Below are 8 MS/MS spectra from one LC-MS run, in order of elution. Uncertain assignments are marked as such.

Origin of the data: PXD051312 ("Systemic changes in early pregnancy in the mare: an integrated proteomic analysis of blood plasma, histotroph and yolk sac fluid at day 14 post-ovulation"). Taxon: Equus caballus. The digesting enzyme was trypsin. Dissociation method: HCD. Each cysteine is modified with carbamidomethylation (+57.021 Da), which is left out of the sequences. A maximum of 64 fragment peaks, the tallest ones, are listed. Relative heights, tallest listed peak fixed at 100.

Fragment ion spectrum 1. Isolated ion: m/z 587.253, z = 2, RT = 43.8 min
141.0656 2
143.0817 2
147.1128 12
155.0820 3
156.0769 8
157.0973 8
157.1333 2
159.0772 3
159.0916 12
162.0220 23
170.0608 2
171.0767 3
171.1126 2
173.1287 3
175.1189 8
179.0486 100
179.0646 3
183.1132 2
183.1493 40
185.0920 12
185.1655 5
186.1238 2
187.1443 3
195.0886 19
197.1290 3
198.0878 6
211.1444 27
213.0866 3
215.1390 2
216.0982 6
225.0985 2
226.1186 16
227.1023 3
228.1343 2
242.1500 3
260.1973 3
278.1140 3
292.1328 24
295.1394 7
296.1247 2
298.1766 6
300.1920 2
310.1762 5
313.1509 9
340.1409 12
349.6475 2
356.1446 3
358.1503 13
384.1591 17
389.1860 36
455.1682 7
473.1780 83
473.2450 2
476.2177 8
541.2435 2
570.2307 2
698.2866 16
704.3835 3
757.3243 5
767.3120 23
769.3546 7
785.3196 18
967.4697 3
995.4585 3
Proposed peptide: HGYDPQSPLC, very high
PTMs: only the fixed ones | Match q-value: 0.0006 | Termini: one end was not made by the enzyme
Peak labels:
- 179.0486: y1
- 473.1780: b4
- 183.1493: int(PL-28)
- 389.1860: y3
- 211.1444: int(PL)
- 292.1328: y2
- 767.3120: b7-18
- 195.0886: b2
- 785.3196: b7
- 384.1591: b7-18^2
- 698.2866: b6
- 226.1186: int(PQ)
- 358.1503: b3
- 185.0920: int(SP)
- 340.1409: b3-18
- 313.1509: int(PQS)
- 157.0973: int(SP-28)
- 476.2177: y4
- 455.1682: b4-18
- 295.1394: int(PQS-18)
- 298.1766: int(SPL)
- 216.0982: int(QS)
- 198.0878: int(QS-18)
- 757.3243: a7
- 967.4697: a9
- 213.0866: int(DP)
- 995.4585: b9
- 349.6475: b6^2
- 570.2307: b5

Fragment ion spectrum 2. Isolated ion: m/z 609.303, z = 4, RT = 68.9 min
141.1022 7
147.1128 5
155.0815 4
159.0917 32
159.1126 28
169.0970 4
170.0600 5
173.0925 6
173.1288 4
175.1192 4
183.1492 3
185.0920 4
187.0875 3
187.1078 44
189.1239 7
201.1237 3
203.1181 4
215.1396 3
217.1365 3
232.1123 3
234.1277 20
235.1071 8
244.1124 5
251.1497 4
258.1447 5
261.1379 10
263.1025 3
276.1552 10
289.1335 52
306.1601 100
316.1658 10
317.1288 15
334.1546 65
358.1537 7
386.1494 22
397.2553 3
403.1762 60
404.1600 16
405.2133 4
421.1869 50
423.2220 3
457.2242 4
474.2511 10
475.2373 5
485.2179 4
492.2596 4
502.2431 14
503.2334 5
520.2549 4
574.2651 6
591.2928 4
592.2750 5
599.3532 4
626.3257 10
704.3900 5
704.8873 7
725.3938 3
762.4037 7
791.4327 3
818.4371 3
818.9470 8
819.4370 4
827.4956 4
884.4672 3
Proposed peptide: EATTDFMIDSRPLTQ[Deamidated]VGGDHIK picked at isotope +2, very low or EATTDFMIDSRPLTQVGGDHIK picked at isotope +3, very low
Peak labels, assuming the first:
- 403.1762: b4
- 626.3257: y6
- 276.1552: y5-18^2
- 818.9470: y15^2
- 762.4037: y14^2
- 704.8873: y13^2
- 173.0925: a2
- 147.1128: y1
- 725.3938: y7
- 884.4672: y16^2
- 397.2553: y3

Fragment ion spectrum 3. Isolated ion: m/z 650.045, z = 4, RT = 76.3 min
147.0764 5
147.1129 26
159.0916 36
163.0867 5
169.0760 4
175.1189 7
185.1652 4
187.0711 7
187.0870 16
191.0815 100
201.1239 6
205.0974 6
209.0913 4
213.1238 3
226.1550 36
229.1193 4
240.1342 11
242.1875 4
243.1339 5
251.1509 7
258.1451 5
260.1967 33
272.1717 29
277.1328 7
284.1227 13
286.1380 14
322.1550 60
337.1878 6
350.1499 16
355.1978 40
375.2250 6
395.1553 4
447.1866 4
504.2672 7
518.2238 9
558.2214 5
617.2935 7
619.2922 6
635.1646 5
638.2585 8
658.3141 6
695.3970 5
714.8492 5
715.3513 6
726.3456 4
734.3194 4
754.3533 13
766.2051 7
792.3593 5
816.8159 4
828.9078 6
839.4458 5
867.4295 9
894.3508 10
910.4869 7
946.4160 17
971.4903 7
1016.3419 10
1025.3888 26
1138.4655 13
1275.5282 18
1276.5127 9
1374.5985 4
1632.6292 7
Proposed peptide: YWPKEPGEYAVHIMCDDEDIK picked at isotope +2, very high
PTMs: only the fixed ones | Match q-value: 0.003
Peak labels:
- 322.1550: a2
- 355.1978: int(PKE)
- 159.0916: immonium W
- 260.1967: y2
- 147.1129: y1
- 1025.3888: y8
- 1275.5282: y10
- 946.4160: y16^2
- 350.1499: b2
- 1138.4655: y9
- 284.1227: int(EPG)
- 894.3508: y7
- 518.2238: int(PGEYA)
- 617.2935: int(PGEYAV)
- 504.2672: y4
- 375.2250: y3
- 619.2922: y5
- 337.1878: int(PKE-18)
- 1374.5985: y11
- 242.1875: y2-18
- 447.1866: int(PGEY)
- 734.3194: y6

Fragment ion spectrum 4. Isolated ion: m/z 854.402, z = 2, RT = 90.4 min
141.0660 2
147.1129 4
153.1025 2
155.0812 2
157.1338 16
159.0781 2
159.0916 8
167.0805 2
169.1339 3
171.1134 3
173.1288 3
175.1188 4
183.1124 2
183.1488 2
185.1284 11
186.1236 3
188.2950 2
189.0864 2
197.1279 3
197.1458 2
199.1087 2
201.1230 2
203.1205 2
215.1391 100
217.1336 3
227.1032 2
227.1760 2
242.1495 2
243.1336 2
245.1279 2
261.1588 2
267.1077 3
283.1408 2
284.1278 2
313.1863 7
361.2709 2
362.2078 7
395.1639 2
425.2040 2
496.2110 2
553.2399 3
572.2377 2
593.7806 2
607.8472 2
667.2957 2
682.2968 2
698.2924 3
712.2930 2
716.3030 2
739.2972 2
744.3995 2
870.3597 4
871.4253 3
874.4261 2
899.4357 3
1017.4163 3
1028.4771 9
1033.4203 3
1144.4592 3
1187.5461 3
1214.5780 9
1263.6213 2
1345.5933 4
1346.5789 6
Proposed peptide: AIQYGTGAHEWMFPV picked at isotope +1, very high
PTMs: none | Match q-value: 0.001
Peak labels:
- 215.1391: y2
- 157.1338: a2
- 185.1284: b2
- 1028.4771: b10
- 159.0916: immonium W
- 362.2078: y3
- 313.1863: b3
- 1345.5933: b12
- 899.4357: b9
- 267.1077: int(HE)
- 217.1336: int(FP-28)
- 197.1279: y2-18
- 242.1495: int(IQ)
- 395.1639: int(GAHE)
- 245.1279: int(FP)
- 159.0781: int(GT)
- 141.0660: int(GT-18)

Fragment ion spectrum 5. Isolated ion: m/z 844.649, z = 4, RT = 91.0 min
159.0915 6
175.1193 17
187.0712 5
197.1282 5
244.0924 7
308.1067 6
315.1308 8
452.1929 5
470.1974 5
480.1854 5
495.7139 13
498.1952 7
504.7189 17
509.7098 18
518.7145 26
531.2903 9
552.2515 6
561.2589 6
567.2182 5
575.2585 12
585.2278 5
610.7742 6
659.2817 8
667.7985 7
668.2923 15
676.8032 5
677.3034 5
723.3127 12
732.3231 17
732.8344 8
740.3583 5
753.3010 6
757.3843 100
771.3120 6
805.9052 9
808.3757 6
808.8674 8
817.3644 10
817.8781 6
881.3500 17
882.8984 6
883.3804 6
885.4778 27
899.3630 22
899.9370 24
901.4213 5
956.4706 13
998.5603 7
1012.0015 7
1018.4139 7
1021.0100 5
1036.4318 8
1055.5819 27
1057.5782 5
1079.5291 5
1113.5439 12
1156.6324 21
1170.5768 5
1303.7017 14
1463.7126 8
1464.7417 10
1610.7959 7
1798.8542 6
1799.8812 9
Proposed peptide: EGSSHSWQHIADQIGMFCFTGLKPEQVER picked at isotope +1, very high
PTMs: only the fixed ones | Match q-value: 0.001
Peak labels:
- 757.3843: y6
- 1055.5819: y9
- 885.4778: y7
- 518.7145: b9^2
- 899.9370: y15^2
- 899.3630: b8
- 1156.6324: y10
- 509.7098: b9-18^2
- 881.3500: b8-18
- 732.3231: b13^2
- 175.1193: y1
- 668.2923: b12^2
- 1303.7017: y11
- 956.4706: y16^2
- 1113.5439: y19^2
- 723.3127: b13-18^2
- 575.2585: b10^2
- 817.3644: b15^2
- 531.2903: y4
- 805.9052: y13^2
- 1036.4318: b9
- 315.1308: int(ADQ)
- 1463.7126: y12
- 659.2817: b12-18^2
- 808.8674: b15-17^2
- 1610.7959: y13
- 1018.4139: b9-18
- 498.1952: b5
- 1012.0015: y17-17^2
- 244.0924: int(DQ)
- 998.5603: y8
- 610.7742: b11^2
- 882.8984: b16^2
- 771.3120: b7
- 1798.8542: y15
- 753.3010: b7-18
- 159.0915: immonium W
- 808.3757: b15-18^2
- 308.1067: int(FC)
- 585.2278: b6
- 567.2182: b6-18
- 740.3583: y6-17
- 187.0712: b2
- 480.1854: b5-18
- 470.1974: a5

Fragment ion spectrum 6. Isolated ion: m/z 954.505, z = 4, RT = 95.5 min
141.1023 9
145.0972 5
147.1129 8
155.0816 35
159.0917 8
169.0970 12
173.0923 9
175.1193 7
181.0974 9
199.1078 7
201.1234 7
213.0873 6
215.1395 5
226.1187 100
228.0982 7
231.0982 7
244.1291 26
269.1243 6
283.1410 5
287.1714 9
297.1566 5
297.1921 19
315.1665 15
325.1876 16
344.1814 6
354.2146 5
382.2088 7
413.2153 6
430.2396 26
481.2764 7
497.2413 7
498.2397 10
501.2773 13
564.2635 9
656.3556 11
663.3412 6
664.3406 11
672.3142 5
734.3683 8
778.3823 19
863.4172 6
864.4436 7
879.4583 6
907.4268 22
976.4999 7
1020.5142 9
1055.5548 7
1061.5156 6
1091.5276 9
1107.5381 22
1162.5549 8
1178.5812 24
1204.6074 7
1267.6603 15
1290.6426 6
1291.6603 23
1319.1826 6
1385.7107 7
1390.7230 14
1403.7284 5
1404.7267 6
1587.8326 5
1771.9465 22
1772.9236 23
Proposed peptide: ATAAPAGVPPHPQDLEFTKLPNGLVIASLENYAPASR picked at isotope +2, moderate or ATAAPAGVPPHPQDLEFTKLPN[Deamidated]GLVIASLENYAPASR picked at isotope +1, very low
Peak labels, assuming the first:
- 226.1187: b3-18
- 155.0816: b2-18
- 244.1291: b3
- 430.2396: y4
- 1178.5812: y11
- 1291.6603: y12
- 1107.5381: y10
- 1771.9465: y17
- 907.4268: y8
- 778.3823: y7
- 325.1876: int(LPN)
- 315.1665: b4
- 1390.7230: y13
- 501.2773: y5
- 169.0970: int(AP)
- 664.3406: y6
- 141.1023: int(AP-28)
- 287.1714: a4
- 1020.5142: y9
- 173.0923: b2
- 382.2088: int(LPNG)
- 175.1193: y1
- 201.1234: int(SL)
- 481.2764: int(PNGLV)
- 413.2153: y4-17
- 269.1243: int(PNG)
- 145.0972: a2
- 297.1566: b4-18
- 1587.8326: y29^2
- 672.3142: int(PPHPQD)

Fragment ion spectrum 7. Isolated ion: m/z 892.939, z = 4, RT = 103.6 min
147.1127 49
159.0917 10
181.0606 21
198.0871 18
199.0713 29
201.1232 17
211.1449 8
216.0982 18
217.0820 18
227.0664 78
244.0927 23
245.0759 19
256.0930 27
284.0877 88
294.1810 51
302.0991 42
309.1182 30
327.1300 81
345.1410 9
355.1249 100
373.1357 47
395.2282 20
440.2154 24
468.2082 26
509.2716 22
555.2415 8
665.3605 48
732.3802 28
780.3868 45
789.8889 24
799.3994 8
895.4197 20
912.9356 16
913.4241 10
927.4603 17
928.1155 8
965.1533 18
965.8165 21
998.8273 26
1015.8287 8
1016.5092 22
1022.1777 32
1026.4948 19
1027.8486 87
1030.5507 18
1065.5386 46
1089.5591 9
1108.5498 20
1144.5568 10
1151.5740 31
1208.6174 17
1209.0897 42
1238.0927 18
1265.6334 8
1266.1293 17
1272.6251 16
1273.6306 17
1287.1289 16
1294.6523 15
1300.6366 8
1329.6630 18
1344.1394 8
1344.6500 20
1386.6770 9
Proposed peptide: EDGAISTIVLRGSTDNLMDDIERAVDDGVNTFK picked at isotope +2, very high
PTMs: none | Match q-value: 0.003
Peak labels:
- 355.1249: b4-18
- 284.0877: b3-18
- 1027.8486: y28^3
- 227.0664: b2-18
- 294.1810: y2
- 147.1127: y1
- 665.3605: y6
- 373.1357: b4
- 1065.5386: y10
- 780.3868: y7
- 302.0991: b3
- 732.3802: y13^2
- 468.2082: b5-18
- 998.8273: y27^3
- 789.8889: y14^2
- 244.0927: int(DGA)
- 509.2716: y4
- 395.2282: y3
- 895.4197: y8
- 1026.4948: y18^2
- 245.0759: b2
- 216.0982: int(NT)
- 198.0871: int(NT-18)
- 217.0820: a2
- 965.1533: y26^3
- 201.1232: int(IS)
- 927.4603: y25^3
- 912.9356: y16^2
- 1287.1289: b24^2
- 345.1410: a4
- 555.2415: b6-18

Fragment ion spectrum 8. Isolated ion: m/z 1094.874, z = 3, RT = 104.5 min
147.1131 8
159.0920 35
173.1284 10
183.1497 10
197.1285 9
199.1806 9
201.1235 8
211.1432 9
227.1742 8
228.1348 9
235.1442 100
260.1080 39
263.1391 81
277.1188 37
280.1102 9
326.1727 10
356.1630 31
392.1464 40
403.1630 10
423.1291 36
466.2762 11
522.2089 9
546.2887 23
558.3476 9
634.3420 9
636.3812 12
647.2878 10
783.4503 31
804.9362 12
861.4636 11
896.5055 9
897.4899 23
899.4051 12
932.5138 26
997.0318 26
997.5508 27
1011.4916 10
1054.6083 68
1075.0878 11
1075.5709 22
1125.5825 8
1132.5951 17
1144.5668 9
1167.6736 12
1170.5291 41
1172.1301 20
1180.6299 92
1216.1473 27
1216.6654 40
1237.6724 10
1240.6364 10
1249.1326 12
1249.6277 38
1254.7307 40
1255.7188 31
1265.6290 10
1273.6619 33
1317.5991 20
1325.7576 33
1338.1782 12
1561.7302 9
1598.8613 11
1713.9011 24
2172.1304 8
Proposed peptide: YVVCFDPLDGSSNIDCLASIGTIFGIYRK picked at isotope +2, moderate or YVVCFDPLDGSSN[Deamidated]IDCLASIGTIFGIYRK picked at isotope +1, very low
Peak labels, assuming the first:
- 235.1442: a2
- 263.1391: b2
- 1054.6083: y9
- 1254.7307: y11
- 1249.6277: y23^2 isotope
- 1325.7576: y12
- 783.4503: y6
- 1713.9011: y15
- 1167.6736: y10
- 1249.1326: y23^2
- 636.3812: y5
- 466.2762: y3
- 1598.8613: y14
- 326.1727: int(DPL)
- 1240.6364: y23-17^2
- 147.1131: y1
- 2172.1304: y20